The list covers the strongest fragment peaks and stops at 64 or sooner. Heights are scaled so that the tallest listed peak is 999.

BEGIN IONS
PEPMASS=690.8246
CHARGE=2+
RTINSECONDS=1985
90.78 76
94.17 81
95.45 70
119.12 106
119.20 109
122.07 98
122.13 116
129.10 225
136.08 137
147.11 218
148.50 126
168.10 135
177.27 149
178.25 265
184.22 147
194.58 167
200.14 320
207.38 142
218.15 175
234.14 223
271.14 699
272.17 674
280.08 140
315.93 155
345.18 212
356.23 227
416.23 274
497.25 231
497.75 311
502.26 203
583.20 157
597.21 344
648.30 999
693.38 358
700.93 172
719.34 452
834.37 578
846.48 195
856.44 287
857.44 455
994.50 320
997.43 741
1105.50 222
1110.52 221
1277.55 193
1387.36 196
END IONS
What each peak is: 147.11 (y1), 234.14 (y2), 648.30 (y6), 719.34 (y7), 834.37 (y8), 997.43 (y9), 1110.52 (y10), 271.14 (b3), 345.18 (y3-H2O), 129.10 (a2), 136.08 (imm(Y))
Peptide call: VGNLYDAPGMESK, probability 0.99
Modified residues: none
Molecular formula: C59H93N15O21S
Theoretical neutral mass: 1379.6391 Da
Precursor mass error: -3.2 ppm
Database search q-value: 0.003
Precursor neutral mass: 1379.635 Da
Cleavage: one end was not made by the enzyme
Residues the ladder does not order: V1-N3, P8-E11

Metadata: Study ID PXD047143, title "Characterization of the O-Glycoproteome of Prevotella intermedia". Species sampled: Prevotella intermedia ATCC 25611 = DSM 20706. Recorded for this sample: strain: ATCC 25611. Protease used: trypsin. The spectra were recorded on Orbitrap Fusion Lumos.